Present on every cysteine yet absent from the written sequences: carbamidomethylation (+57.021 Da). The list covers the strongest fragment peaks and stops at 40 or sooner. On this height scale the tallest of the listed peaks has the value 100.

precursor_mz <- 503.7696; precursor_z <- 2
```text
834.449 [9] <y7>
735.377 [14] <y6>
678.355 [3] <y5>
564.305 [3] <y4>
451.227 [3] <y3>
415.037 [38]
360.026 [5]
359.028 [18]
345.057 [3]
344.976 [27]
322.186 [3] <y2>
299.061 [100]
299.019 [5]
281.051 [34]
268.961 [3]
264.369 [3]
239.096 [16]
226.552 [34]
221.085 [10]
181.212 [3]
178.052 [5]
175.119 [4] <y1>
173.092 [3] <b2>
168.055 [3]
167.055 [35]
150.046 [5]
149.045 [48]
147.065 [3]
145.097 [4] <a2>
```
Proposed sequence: ATVGNIEFR (confidence 0.90)
PTMs: none; Mass error: +0.3 ppm; Cleavages seen: 7 of 8; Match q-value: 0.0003; Protein: Uncharacterized protein (CBS1_05625, A0ABX5QS60); Protein positions: 66-74; Species: Fervidobacterium changbaicum; Observed mass: 1005.525 Da; Peptide ends: one end was not made by the enzyme; Residues the ladder does not order: A1-T2

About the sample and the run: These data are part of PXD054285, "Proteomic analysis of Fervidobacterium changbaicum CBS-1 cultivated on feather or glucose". The analysed material came from Fervidobacterium changbaicum. Conditions of this sample: strain: CBS-1; genome: CP026721. Proteins were proteolysed with trypsin. Data were collected on Orbitrap Exploris 480.